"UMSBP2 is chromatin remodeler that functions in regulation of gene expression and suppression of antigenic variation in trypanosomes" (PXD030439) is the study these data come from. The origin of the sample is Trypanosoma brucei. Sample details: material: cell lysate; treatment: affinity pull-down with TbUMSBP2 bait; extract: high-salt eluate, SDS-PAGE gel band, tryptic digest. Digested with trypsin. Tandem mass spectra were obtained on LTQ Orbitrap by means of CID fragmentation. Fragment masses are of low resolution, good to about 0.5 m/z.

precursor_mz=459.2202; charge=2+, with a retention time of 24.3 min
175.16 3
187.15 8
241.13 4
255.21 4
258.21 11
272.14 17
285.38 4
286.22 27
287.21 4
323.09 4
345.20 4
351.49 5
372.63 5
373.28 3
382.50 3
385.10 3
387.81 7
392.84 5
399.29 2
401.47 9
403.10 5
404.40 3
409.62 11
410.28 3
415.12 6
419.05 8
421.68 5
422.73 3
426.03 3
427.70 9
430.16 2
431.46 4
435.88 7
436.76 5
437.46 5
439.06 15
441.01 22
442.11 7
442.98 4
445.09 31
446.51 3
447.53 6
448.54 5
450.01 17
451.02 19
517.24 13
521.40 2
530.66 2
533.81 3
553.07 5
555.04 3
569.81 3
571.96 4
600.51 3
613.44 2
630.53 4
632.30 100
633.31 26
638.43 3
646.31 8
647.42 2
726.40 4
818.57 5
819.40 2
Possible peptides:
* VWDNMPR | firm, 99%
Elemental formula: C40H60N12O11S; Monoisotopic mass: 916.4225 Da; Mass error: +3.6 ppm; Explained intensity: 50%; Backbone bonds with an ion: 5 of 6; Organism: Trypanosoma brucei; Neutral mass: 916.426 Da; Order not shown by the fragments: N4-M5
Fragment assignments: 175.16 is y1, 272.14 is y2, 517.24 is y4, 632.30 is y5, 409.62 is y6 2+, 286.22 is b2, 646.31 is b5, 255.21 is y2-NH3, 726.40 is b6-NH3, 258.21 is a2, 373.28 is a3, 450.01 is precursor-H2O 2+, 451.02 is precursor-NH3 2+, 633.31 is y5 iso1, 647.42 is b5 iso1